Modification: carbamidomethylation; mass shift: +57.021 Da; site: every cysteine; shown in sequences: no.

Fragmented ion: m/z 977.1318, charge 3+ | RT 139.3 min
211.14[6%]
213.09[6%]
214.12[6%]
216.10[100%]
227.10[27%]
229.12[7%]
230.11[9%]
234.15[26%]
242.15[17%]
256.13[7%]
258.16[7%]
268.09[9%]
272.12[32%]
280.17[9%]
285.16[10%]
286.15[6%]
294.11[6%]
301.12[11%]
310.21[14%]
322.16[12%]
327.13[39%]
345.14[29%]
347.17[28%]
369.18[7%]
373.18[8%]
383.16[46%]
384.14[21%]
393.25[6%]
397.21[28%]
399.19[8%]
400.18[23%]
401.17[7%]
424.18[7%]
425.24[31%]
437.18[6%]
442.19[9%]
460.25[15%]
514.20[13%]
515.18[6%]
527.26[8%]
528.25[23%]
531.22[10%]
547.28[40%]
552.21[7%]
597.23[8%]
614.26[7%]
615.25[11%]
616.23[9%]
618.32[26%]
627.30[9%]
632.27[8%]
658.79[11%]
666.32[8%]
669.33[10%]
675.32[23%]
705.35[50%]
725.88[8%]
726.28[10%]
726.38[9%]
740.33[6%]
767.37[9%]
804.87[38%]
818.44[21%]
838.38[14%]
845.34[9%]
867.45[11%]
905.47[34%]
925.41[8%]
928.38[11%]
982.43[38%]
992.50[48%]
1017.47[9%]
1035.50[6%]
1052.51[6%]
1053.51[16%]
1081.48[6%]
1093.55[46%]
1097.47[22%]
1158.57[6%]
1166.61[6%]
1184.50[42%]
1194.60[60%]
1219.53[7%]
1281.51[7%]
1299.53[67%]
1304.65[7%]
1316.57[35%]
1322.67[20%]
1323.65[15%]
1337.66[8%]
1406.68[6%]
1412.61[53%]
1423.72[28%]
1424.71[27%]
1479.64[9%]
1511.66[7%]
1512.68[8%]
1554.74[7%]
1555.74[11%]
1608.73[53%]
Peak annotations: 1316.57 is y11 | 1053.51 is b9 | 658.79 is y11++ | 669.33 is b12++ | 1017.47 is y8 | 726.38 is b13++ iso1 | 1479.64 is y12 | 767.37 is y6 | 666.32 is y5 | 1337.66 is b12 | 527.26 is b9++ | 725.88 is b13++ | 1219.53 is y10 | 258.16 is a2 | 1035.50 is b9-H2O | 740.33 is y12++ | 1166.61 is b10 | 286.15 is b2
Top candidate: Q[Deamidated]RPGQGLEWIGNIYPSDSYTNYNQK
Conf.: fair
Also possible: QRPGQ[Deamidated]GLEWIGNIYPSDSYTNYNQK (speculative)
Positional isomers that this scan does not fully resolve.

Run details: Enzyme used for proteolysis: trypsin. Acquisition: HCD on Q Exactive HF.